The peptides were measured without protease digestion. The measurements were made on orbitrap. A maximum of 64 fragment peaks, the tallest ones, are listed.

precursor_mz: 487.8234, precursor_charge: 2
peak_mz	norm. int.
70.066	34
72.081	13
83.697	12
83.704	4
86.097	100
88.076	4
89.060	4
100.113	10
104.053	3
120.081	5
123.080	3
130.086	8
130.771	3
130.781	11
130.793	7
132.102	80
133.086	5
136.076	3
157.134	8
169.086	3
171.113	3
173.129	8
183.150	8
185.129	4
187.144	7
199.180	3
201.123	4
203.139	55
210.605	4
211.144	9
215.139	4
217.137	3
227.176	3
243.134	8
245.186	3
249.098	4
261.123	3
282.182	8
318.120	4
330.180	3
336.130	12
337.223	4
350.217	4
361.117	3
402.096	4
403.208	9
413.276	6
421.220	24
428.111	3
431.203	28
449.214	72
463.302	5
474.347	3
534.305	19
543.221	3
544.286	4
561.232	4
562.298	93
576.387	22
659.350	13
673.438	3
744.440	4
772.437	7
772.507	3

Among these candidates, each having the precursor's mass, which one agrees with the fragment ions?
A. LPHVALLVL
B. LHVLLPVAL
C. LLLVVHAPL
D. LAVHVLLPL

Choice B (LHVLLPVAL). b and y ions with a match: 2 for A, 8 for B, 2 for C and 2 for D.

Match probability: 99%
What each peak is:
132.102 → y1
203.139 → y2
350.217 → b3
463.302 → b4
576.387 → b5
673.438 → b6
337.223 → b6 2+
772.507 → b7
185.129 → y2-H2O
171.113 → internal-VA
183.150 → internal-LP-CO
199.180 → internal-LL-CO
211.144 → internal-LP
227.176 → internal-LL
70.066 → imm(P)
72.081 → imm(V)
86.097 → imm(L/I)